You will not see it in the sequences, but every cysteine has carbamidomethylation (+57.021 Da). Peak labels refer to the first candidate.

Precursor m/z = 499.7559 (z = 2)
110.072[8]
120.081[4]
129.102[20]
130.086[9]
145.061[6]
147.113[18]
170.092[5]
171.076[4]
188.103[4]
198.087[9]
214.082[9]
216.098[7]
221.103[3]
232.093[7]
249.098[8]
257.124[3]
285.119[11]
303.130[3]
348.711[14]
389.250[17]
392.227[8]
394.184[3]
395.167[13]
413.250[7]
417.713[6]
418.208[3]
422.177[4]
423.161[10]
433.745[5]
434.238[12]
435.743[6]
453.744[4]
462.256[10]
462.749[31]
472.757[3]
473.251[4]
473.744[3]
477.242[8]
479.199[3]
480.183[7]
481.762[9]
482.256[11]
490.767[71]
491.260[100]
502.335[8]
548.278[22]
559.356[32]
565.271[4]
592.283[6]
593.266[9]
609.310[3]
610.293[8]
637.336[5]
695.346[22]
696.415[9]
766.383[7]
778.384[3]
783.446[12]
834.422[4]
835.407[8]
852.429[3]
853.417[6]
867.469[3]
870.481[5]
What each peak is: 147.113 y1 +K | 637.336 y5 | 249.098 b2 +(pyro)-QH | 129.102 y1-H2O | 130.086 y1-NH3 | 221.103 a2 | 110.072 imm(H) | 120.081 imm(F)
Rank 1: (pyro)-QHLFQNTK (fairly high)
Precursor error: -0.9 ppm
Bond coverage: 3 of 7
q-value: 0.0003
Protein's organism: Phaffia rhodozyma
Neutral mass: 997.497 Da
Looks chimeric with: SGSAFANTSR/2 at m/z 499.24, with 145.061 b2 | 232.093 b3 | 303.130 b4 | 477.242 y4 | 548.278 y5 | 695.346 y6 | 766.383 y7 | 853.417 y8

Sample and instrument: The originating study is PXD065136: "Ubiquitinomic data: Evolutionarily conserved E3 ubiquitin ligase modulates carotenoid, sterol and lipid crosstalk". The sample comes from Phaffia rhodozyma. Conditions of this sample: strain: CBS 6938; material: cells; time: 12 h culture; extract: K-ε-GG ubiquitin remnant peptide enrichment. The sample was digested using trypsin. The mass spectrometer used was Q Exactive HF-X, with HCD as the fragmentation method.